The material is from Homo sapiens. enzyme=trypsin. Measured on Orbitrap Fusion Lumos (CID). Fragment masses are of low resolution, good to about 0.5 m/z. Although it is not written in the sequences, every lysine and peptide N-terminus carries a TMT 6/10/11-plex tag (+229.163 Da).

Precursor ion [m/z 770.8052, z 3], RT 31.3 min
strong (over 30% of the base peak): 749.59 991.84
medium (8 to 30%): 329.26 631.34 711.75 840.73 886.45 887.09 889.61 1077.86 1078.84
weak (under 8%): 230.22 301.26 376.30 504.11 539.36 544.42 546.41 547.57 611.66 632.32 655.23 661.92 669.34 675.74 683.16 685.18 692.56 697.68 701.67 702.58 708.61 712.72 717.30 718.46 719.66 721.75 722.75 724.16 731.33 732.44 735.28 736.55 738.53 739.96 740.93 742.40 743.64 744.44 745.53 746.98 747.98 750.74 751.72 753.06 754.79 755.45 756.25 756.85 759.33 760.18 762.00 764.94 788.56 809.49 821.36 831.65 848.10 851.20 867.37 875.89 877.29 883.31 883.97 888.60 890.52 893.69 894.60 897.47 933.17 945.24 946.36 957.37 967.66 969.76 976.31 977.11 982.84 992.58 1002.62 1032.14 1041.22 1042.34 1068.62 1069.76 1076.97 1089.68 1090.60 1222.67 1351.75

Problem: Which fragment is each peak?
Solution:
  376.30 y1 +K
  631.34 y4 +PSA
  889.61 y6 +EE
  1002.62 y7 +I
  1089.68 y8 +S
  886.45 y12++
  991.84 y14++ +PI
  329.26 b1 +V
  539.36 b3 +PI
  711.75 b9++
  840.73 b11++ +EE
  301.26 a1
  632.32 y4 M+1
  890.52 y6 M+1
  1090.60 y8 M+1

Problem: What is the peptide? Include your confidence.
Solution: VPIPVKESIEEPSAK
ID confidence: 98%
Other possibilities: nothing close

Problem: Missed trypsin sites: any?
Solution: 1, on the C-terminal side of K6.